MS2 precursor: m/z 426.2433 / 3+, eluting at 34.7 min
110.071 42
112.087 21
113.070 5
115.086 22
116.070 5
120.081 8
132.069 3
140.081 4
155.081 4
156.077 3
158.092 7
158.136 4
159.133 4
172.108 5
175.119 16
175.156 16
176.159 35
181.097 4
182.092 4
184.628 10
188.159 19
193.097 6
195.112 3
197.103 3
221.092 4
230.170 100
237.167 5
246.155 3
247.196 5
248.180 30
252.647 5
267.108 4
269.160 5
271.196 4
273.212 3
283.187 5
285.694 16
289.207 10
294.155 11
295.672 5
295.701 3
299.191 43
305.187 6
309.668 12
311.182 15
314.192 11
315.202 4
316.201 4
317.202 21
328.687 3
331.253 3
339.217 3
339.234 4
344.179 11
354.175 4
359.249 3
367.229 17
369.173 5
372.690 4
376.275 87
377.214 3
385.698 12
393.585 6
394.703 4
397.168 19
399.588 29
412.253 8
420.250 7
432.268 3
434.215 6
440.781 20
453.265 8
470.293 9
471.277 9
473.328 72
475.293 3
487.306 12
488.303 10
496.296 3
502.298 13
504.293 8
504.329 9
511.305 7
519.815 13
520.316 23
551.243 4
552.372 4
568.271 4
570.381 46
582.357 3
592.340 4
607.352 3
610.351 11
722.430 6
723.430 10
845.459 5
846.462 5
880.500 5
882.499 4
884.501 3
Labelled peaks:
112.087 R-NH3 immonium
230.170 cleaved tag
237.167 y2++
285.694 y3++
305.187 b4-H3PO4++
311.182 int. PGR
354.175 b4++
359.249 y1-NH3+
369.173 a1+
376.275 y1+
393.585 p-H3PO4+++
397.168 b1+
432.268 y6-NH3++
440.781 y6++
453.265 b3-H3PO4+
473.328 y2+
551.243 b3+
552.372 y3-H2O+
570.381 y3+
Candidates, best first:
  (tmt)-S(ph)PGRPPK(tmt)	99%
Mods: a TMT 6/10/11-plex tag on the N-terminus, phosphorylation on S1 and a TMT 6/10/11-plex tag on K7
Chemical formula: C48[13C]8H96N13[15N]2O16P
Monoisotopic mass: 1275.7106 Da
Intensity explained: 38%
Bond coverage: 5 of 6
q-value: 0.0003
Source protein: Delta(14)-sterol reductase LBR (LBR, Q14739)
Protein positions: 86-92
Stretches of unproven order: P2-G3

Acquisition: Sample: Homo sapiens. Recorded for this sample: strain: KKU-100; material: biliary tract cancer cells; extract: IMAC phosphopeptide enrichment. Enzymatic digestion was performed using trypsin. Data were collected on Q Exactive.